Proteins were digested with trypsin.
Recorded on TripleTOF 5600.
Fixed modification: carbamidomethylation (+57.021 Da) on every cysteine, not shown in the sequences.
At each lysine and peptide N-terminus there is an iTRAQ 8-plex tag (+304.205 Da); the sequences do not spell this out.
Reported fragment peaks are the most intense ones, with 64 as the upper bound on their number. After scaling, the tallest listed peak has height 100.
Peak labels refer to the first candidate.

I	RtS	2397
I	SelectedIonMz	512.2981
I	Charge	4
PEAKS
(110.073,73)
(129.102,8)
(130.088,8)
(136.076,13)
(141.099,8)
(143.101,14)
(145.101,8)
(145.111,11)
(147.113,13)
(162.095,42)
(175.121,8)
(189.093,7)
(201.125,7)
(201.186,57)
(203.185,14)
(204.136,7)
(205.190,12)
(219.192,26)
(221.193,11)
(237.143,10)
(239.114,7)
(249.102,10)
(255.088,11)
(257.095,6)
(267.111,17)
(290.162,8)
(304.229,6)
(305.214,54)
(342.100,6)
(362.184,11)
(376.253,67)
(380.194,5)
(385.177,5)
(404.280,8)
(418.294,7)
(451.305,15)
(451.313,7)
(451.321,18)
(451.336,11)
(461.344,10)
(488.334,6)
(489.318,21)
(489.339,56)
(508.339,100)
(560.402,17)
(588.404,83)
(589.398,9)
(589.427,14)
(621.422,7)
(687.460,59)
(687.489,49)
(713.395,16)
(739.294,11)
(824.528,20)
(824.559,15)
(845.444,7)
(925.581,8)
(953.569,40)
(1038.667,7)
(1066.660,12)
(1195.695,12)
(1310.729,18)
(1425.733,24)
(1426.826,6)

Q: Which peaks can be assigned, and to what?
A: 451.321 y1+, 508.339 y2+, 621.422 y3+, 376.253 b1+, 489.339 b2+, 588.404 b3+, 687.460 b4+, 824.528 b5+, 953.569 b6+, 1066.660 b7+, 1195.695 b8+, 1310.729 b9+, 1425.733 b10+, 461.344 a2+, 560.402 a3+, 925.581 a6+, 1038.667 a7+, 362.184 int. HEL-H2O, 380.194 int. HEL, 110.073 H immonium, 305.214 cleaved tag

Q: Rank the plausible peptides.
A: ALVVHELEDDLGK
Confidence in the match: near certain, 99%
Could also be: none found